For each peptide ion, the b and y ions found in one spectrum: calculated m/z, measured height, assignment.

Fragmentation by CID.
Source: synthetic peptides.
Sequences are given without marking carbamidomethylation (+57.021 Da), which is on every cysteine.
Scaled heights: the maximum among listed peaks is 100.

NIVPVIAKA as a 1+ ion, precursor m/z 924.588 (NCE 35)
289.187 [2] "y3"
327.203 [12] "b3"
402.271 [8] "y4"
424.255 [5] "b4"
523.324 [6] "b5"
598.392 [100] "y6"
636.408 [22] "b6"
697.461 [13] "y7"
707.445 [33] "b7"
810.545 [3] "y8"
835.540 [7] "b8"

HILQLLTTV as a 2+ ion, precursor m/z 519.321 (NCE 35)
219.134 [39] "y2"
320.182 [61] "y3"
364.234 [6] "b3"
410.258 [10] "b7++"
433.266 [16] "y4"
460.782 [81] "b8++"
492.293 [23] "b4"
546.350 [10] "y5"
605.377 [13] "b5"
718.461 [100] "b6"
819.509 [87] "b7"
920.556 [26] "b8"

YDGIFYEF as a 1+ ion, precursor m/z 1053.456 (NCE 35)
336.119 [2] "b3"
449.203 [7] "b4"
458.192 [8] "y3"
596.271 [44] "b5"
605.261 [30] "y4"
718.345 [14] "y5"
759.335 [58] "b6"
775.366 [11] "y6"
888.377 [100] "b7"